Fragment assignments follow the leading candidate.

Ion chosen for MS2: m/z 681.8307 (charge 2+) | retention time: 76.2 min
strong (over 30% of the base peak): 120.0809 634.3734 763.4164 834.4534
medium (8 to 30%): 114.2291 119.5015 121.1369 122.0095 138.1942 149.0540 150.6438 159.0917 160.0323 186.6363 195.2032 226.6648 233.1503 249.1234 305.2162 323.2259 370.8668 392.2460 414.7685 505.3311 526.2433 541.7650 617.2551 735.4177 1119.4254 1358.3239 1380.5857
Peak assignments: 233.15 -> y2 +TL, 392.25 -> b1 +(tmtpro)-S, 505.33 -> b2 +I, 634.37 -> b3 +E, 763.42 -> b4 +E, 834.45 -> b5 +A, 735.42 -> a4, 249.12 -> int(FT), 120.08 -> Imm-F, 305.22 -> intact tag
Possible identities:
1) (tmtpro)-SIEEAC(mmts)FTL [secure]
Modifications: a TMTpro tag on the N-terminus and methylthio (MMTS) blocking on C6
Calculated monoisotopic mass: 1361.6532 Da
Error: -4.6 ppm
Intensity explained: 54%
Bond coverage: 6 of 8
Source protein: Microtubule-associated protein 1B (MAP1B, P46821)
Protein positions: 377-385
Organism: Homo sapiens
Observed mass: 1361.647 Da
Order not fixed by the main ion series: C6-F7, T8-L9

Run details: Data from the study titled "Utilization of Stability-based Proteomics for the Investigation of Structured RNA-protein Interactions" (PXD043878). Derived from Homo sapiens. The sample: strain: LNCaP; material: nuclear lysate. Protein cleavage by trypsin. MS2 spectra: HCD, acquired on Orbitrap Exploris 480.